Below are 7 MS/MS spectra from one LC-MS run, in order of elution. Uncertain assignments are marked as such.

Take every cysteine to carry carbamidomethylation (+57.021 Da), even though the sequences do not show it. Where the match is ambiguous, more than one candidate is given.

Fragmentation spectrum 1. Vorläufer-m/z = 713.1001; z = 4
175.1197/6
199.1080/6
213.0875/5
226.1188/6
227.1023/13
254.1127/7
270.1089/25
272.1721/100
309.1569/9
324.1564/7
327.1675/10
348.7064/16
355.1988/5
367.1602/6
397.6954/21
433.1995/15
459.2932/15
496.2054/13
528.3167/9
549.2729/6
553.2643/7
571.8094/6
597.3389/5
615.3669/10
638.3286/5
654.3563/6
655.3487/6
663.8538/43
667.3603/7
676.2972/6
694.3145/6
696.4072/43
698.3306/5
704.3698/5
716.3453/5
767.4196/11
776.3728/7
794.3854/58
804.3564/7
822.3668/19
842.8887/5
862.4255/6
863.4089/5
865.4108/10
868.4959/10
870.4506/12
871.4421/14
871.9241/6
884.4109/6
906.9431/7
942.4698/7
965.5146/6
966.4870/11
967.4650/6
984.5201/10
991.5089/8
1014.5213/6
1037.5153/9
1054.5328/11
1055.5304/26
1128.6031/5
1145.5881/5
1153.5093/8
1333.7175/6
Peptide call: GPDPEPTQPGTVKNPPEAATAPAS[Phospho]PKSK (90%)
Theoretical neutral mass: 2848.3644 Da; Taxon: Mus musculus
Peak identities: {"y7": 794.3854, "y7-H3PO4": 696.4072, "b3": 270.1089, "y7^2": 397.6954, "b8": 822.3668, "y7-H3PO4^2": 348.7064, "y4": 459.2932, "b5": 496.2054, "internal PE": 227.1023, "internal PTQ": 327.1675, "y8": 865.4108, "y9-H3PO4": 868.4959, "y10": 1037.5153, "internal NPP": 309.1569, "y5-H3PO4": 528.3167, "b19^2": 942.4698, "internal PEP": 324.1564, "y14-H3PO4^2": 667.3603, "y7-H2O": 776.3728, "b8-H2O": 804.3564, "b18^2": 906.9431, "internal PEPTQ": 553.2643, "y14-H3PO4": 1333.7175, "b7": 694.3145, "internal QP": 226.1188, "y20-H3PO4^2": 965.5146, "b7-H2O": 676.2972, "b17-H2O^2": 862.4255, "y20^2": 1014.5213, "b4": 367.1602, "internal PT": 199.1080, "internal PD": 213.0875, "y14^2": 716.3453, "internal PGTV": 355.1988, "y23-H3PO4^2": 1128.6031, "internal PGTVKN": 597.3389}

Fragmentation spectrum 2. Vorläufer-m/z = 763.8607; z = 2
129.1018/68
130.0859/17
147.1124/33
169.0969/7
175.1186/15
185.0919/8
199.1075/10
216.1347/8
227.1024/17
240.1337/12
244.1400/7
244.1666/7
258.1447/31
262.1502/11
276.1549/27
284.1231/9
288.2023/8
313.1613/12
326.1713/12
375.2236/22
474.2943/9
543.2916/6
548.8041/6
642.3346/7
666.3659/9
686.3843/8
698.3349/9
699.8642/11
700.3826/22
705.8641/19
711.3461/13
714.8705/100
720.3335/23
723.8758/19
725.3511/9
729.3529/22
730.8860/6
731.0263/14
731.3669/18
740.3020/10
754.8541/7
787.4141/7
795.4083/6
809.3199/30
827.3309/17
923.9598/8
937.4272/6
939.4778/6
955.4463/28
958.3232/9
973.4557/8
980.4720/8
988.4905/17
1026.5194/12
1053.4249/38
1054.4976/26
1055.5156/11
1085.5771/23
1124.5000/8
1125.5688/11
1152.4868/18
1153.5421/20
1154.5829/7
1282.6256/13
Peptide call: RSS[Phospho]SELSPEVVEK (65%) or RSSS[Phospho]ELSPEVVEK (25%) or RS[Phospho]SSELSPEVVEK (5%)
The fragments leave the site open.
Taxon: Mus musculus
Peak identities, taking the likeliest candidate: {"prec-H3PO4^2": 714.8705, "y1-H2O": 129.1018, "b9": 1053.4249, "y1": 147.1124, "y2-H2O": 258.1447, "b7-H2O": 809.3199, "b9-H3PO4": 955.4463, "y2": 276.1549, "b10-H3PO4": 1054.4976, "y3": 375.2236, "y6": 700.3826, "b7-H3PO4": 729.3529, "b10": 1152.4868, "y1-NH3": 130.0859, "b7": 827.3309, "internal PE": 227.1024, "b12-H3PO4": 1282.6256, "internal PEV": 326.1713, "b3-H3PO4": 313.1613, "b6": 740.3020, "internal PE-CO": 199.1075, "y4": 474.2943, "a10": 1124.5000, "internal SP": 185.0919, "b2": 244.1400, "prec-H2O^2": 754.8541, "y7": 787.4141}

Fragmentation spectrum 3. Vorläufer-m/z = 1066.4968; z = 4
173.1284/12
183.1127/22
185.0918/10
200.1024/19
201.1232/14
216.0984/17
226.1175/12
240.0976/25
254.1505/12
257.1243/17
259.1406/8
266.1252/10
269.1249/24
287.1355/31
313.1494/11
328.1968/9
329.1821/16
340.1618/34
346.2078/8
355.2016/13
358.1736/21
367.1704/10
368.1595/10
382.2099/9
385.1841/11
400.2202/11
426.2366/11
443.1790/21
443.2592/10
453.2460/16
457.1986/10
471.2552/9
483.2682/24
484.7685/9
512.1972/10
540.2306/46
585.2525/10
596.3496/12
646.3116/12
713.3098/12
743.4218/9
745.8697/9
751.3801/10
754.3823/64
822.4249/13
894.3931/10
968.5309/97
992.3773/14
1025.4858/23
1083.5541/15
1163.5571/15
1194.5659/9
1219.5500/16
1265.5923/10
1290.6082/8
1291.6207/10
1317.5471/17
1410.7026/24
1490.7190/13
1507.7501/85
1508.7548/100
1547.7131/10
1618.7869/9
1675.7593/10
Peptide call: LSAGAAPSEES[Phospho]PERPVEPTEEQQQQPPTEDPQFLHQAK (80%) or LSAGAAPS[Phospho]EESPERPVEPTEEQQQQPPTEDPQFLHQAK (5%) or none of these (15%)
The fragments leave the site open.
Taxon: Mus musculus
Peak identities, taking the likeliest candidate: {"y13 13C": 1508.7548, "y8": 968.5309, "y13": 1507.7501, "y13^2": 754.3823, "internal PPTED": 540.2306, "internal SAGA": 287.1355, "y4": 483.2682, "y12": 1410.7026, "b2-H2O": 183.1127, "internal PSEE": 443.1790, "internal QA": 200.1024, "internal QQ": 257.1243, "internal SAG": 216.0984, "b6-H2O": 453.2460, "b4": 329.1821, "y9": 1083.5541, "b2": 201.1232, "y13-NH3": 1490.7190, "internal PTEEQQ": 713.3098, "b3-H2O": 254.1505, "a2": 173.1284, "y5": 596.3496, "internal QP": 226.1175, "internal QQQ": 385.1841, "b5": 400.2202, "internal PTEEQ": 585.2525, "internal PS": 185.0918, "internal HQ": 266.1252, "y28^2": 1675.7593, "b17^2": 894.3931, "a6": 443.2592, "b24-H3PO4^2": 1265.5923, "y6": 743.4218, "b5-H2O": 382.2099, "y8^2": 484.7685, "y3-H2O": 328.1968, "y13-NH3^2": 745.8697, "b6": 471.2552, "y14-NH3": 1618.7869, "y3": 346.2078}

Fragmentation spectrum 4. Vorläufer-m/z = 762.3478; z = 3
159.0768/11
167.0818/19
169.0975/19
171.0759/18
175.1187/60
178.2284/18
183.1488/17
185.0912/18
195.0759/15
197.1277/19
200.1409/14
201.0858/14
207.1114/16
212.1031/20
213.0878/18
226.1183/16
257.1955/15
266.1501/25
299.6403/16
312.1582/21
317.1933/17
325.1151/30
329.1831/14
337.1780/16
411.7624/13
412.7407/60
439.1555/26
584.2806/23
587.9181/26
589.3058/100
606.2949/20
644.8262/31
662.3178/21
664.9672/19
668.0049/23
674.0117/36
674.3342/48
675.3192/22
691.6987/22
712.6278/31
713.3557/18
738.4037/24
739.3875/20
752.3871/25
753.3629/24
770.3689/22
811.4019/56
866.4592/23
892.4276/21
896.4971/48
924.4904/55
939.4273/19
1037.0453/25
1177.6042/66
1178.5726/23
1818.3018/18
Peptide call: [Gln->pyro-Glu]-QSLS[Phospho]SADNLEPDVQGHQVAAR (50%) or [Gln->pyro-Glu]-QSLSS[Phospho]ADNLEPDVQGHQVAAR (30%) or [Gln->pyro-Glu]-QS[Phospho]LSSADNLEPDVQGHQVAAR (10%)
The fragments leave the site open.
Taxon: Mus musculus
Peak identities, taking the likeliest candidate: {"y11^2": 589.3058, "y11": 1177.6042, "y1": 175.1187, "y12-H2O^2": 644.8262, "internal LS[Phospho]SA": 439.1555, "y7": 738.4037, "y8": 866.4592, "b3": 312.1582, "a2": 171.0759, "y3": 317.1933}

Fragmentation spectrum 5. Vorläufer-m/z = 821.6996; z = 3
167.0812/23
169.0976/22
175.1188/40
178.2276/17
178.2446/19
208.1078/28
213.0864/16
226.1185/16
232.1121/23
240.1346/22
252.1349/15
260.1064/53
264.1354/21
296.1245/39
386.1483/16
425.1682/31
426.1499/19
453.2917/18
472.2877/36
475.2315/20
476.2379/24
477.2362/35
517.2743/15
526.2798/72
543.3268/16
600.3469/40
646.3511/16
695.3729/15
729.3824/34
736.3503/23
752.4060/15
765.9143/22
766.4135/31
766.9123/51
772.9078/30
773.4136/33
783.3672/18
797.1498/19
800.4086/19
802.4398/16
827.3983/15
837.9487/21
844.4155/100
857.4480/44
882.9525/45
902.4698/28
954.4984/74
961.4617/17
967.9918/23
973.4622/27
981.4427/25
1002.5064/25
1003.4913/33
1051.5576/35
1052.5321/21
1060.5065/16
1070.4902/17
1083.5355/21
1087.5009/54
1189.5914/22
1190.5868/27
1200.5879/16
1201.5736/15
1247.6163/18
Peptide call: VCVGS[Phospho]PPGPGLGSS[Phospho]PPGAEGAPSLR (65%) or VCVGS[Phospho]PPGPGLGS[Phospho]SPPGAEGAPSLR (30%)
The fragments leave the site open.
Taxon: Mus musculus
Peak identities, taking the likeliest candidate: {"y10": 954.4984, "y11^2": 526.2798, "b2": 260.1064, "y9": 857.4480, "y1": 175.1188, "y6": 600.3469, "y4": 472.2877, "y11": 1051.5576, "y7": 729.3824, "b8-H3PO4": 736.3503, "a2": 232.1121, "internal PGA": 226.1185, "y5": 543.3268, "y11-H2O^2": 517.2743, "internal PPG": 252.1349}

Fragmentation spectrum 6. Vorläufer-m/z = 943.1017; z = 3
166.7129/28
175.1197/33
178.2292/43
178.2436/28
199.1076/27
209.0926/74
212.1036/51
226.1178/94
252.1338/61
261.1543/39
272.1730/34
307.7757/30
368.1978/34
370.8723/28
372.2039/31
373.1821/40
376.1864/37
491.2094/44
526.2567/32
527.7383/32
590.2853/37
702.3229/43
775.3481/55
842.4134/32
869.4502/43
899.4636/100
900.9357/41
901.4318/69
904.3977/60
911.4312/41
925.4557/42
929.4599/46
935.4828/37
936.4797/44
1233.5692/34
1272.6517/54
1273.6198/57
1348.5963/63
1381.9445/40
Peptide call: NKFGS[Phospho]ADNIPNLKDSLEEGQVDDGGK (90%)
Theoretical neutral mass: 2826.2709 Da; Taxon: Mus musculus
Peak identities: {"b2-NH3": 226.1178, "y17^2 13C": 901.4318, "y13": 1348.5963, "y9": 904.3977, "y8": 775.3481, "b9-H3PO4": 929.4599, "y5": 491.2094, "b7-H3PO4": 702.3229, "y17^2": 900.9357, "b3-NH3": 373.1821, "y3": 261.1543, "y6": 590.2853, "y4": 376.1864, "y12": 1233.5692, "b3-H2O": 372.2039}

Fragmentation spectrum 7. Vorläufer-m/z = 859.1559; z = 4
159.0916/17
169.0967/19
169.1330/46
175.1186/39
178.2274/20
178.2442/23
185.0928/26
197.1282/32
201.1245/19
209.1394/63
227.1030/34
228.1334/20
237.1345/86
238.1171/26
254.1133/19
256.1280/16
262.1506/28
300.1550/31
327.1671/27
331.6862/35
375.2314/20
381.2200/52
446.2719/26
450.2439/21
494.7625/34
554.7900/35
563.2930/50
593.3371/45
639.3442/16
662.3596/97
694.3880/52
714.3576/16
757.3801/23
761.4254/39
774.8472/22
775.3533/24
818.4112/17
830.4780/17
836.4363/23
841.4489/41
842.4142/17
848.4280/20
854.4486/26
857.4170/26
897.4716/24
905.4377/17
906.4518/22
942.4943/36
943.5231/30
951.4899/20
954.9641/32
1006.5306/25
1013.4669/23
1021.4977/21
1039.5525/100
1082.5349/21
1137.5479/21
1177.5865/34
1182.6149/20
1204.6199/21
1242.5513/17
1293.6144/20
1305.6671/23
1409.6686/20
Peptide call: HVPASAVVSSAMNSAPVLGTS[Phospho]PSS[Phospho]PTFTFALSR (50%) or HVPASAVVSSAMNSAPVLGT[Phospho]SPSS[Phospho]PTFTFALSR (10%) or HVPASAVVSSAMNS[Phospho]APVLGTSPSS[Phospho]PTFTFALSR (5%) or HVPASAVVSS[Phospho]AMNSAPVLGTSPSS[Phospho]PTFTFALSR (5%) or none of these (30%)
The fragments leave the site open.
Peak identities, taking the likeliest candidate: {"y9": 1039.5525, "b7": 662.3596, "b2": 237.1345, "a2": 209.1394, "b8^2": 381.2200, "y6": 694.3880, "b6": 563.2930, "internal VP-CO": 169.1330, "y5": 593.3371, "y7": 841.4489, "y1": 175.1186, "b8": 761.4254, "y8": 942.4943, "y10-H3PO4^2": 554.7900, "b7^2": 331.6862, "b11-H2O^2": 494.7625, "internal VP": 197.1282, "y2": 262.1506, "internal PASA": 327.1671, "y4": 446.2719, "internal PAS-H2O": 238.1171, "internal PS": 185.0928, "b11": 1006.5306, "b21-H2O^2": 1013.4669, "y3": 375.2314, "b15": 1409.6686, "internal PA": 169.0967, "internal LS": 201.1245, "internal PAS": 256.1280}

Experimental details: Source species: Mus musculus. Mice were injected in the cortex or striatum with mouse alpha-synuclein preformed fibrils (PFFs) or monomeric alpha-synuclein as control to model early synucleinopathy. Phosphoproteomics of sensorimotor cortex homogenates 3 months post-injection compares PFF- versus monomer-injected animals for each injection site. The sample: strain: C57; material: sensorimotor cortex homogenate; treatment: monomeric alpha-synuclein (control); time: 3 months post-injection; extract: phosphopeptide enrichment (PolyMAC). Digestion protease: trypsin. Acquired on Orbitrap Fusion Lumos with HCD.